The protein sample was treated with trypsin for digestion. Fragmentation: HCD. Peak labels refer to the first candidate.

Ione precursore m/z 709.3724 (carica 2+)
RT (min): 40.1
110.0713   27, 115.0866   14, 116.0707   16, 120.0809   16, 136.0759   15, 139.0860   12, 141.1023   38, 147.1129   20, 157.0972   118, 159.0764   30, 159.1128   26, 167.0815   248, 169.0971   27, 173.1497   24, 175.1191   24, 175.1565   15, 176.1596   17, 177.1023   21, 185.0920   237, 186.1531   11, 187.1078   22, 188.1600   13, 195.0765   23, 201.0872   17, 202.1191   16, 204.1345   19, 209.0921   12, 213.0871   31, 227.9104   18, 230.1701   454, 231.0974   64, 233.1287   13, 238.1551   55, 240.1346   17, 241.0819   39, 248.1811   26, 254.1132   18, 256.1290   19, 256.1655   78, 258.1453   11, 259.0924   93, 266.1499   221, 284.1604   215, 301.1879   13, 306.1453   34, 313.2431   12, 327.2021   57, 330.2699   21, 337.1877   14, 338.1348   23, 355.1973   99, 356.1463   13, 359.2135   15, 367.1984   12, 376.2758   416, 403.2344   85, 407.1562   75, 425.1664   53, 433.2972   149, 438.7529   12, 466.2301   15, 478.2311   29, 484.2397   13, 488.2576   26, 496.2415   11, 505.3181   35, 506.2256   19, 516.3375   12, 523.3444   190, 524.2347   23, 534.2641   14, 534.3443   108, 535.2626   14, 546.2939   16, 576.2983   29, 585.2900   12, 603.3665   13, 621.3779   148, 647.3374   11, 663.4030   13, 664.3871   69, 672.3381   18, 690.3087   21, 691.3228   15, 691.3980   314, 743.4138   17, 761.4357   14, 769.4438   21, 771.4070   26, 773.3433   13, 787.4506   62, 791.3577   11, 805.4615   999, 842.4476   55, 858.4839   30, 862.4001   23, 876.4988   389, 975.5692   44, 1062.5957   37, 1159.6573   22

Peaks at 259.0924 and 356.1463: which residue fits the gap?
Delta = 97.0539; match: proline (P) (residue mass 97.0528).

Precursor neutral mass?
The calculation (m/z − 1.00728) × 2 returns 1416.730 Da.

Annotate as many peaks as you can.
376.2758 is y1, 433.2972 is y2, 534.3443 is y3, 621.3779 is y4, 805.4615 is y6, 403.2344 is y6++, 876.4988 is y7, 438.7529 is y7++, 975.5692 is y8, 1062.5957 is y9, 1159.6573 is y10, 259.0924 is b2, 356.1463 is b3, 516.3375 is y3-H2O, 603.3665 is y4-H2O, 787.4506 is y6-H2O, 858.4839 is y7-H2O, 241.0819 is b2-H2O, 338.1348 is b3-H2O, 425.1664 is b4-H2O, 524.2347 is b5-H2O, 231.0974 is a2, 141.1023 is int AP-CO, 157.0972 is int PS-CO, 159.0764 is int TG, 159.1128 is int SV-CO, 167.0815 is int PS-H2O, 169.0971 is int AP, 185.0920 is int PS, 187.1078 is int SV, 240.1346 is int SVA-H2O, 256.1290 is int APS, 258.1453 is int SVA, 266.1499 is int PSV-H2O, 284.1604 is int PSV, 355.1973 is int PSVA, 230.1701 is tag ion

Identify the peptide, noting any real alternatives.
EEPSVAPSSTGK(+229.16) 99%

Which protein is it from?
NADH dehydrogenase [ubiquinone] 1 alpha subcomplex assembly factor 2 (NDUFAF2, Q8N183), residues 141 to 152.

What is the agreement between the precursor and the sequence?
We calculate m/z 709.3722, so the error is +0.2 ppm.

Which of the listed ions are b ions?
b2 and b3.